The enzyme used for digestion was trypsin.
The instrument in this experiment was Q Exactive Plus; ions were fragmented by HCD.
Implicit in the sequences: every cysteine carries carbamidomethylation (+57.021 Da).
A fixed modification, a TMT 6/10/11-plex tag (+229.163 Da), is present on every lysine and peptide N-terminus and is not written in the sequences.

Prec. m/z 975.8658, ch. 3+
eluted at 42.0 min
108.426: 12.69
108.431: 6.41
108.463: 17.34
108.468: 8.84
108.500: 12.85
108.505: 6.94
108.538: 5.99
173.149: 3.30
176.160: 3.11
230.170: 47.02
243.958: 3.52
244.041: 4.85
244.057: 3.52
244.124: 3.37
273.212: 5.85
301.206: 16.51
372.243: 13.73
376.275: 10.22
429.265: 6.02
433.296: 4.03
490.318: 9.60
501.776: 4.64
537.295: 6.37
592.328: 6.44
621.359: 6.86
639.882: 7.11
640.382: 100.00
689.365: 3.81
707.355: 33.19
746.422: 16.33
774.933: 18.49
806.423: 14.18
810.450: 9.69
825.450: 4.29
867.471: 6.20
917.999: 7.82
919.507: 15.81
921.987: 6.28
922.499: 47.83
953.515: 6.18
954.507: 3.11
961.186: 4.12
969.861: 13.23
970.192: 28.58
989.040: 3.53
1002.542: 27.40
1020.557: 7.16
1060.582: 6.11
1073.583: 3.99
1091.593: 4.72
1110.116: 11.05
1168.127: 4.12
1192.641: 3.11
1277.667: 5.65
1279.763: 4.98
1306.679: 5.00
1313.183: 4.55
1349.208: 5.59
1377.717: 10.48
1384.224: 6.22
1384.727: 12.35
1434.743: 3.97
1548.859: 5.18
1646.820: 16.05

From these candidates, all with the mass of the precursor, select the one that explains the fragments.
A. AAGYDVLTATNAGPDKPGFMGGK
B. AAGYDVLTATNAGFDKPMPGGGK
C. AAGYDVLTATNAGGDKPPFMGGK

Choice A, AAGYDVLTATNAGPDKPGFMGGK. Matched b and y ion counts: 34 for A, 27 for B and 28 for C.

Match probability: 0.99
What each peak is: 640.38 y8²⁺; 922.50 y7; 230.17 cleaved tag; 707.36 b5; 970.19 precursor-NH3³⁺; 1002.54 b16²⁺; 774.93 y11²⁺; 301.21 b1; 746.42 y10²⁺; 1646.82 b15; 919.51 b7; 806.42 b6; 372.24 b2; 969.86 precursor-H2O³⁺; 1110.12 y18²⁺; 1377.72 b12; 376.28 y1; 810.45 y12²⁺; 490.32 y3; 918.00 y14²⁺; 1020.56 b8; 621.36 y4; 592.33 b4; 867.47 y13²⁺; 953.52 y15²⁺; 1060.58 y17²⁺; 429.27 b3; 273.21 a1; 1277.67 y21²⁺; 1548.86 y11; 1306.68 b11; 1279.76 y8; 1091.59 b9; 1313.18 y22²⁺; 825.45 y6; 433.30 y2; 1073.58 b9-H2O; 1434.74 b13; 1192.64 b10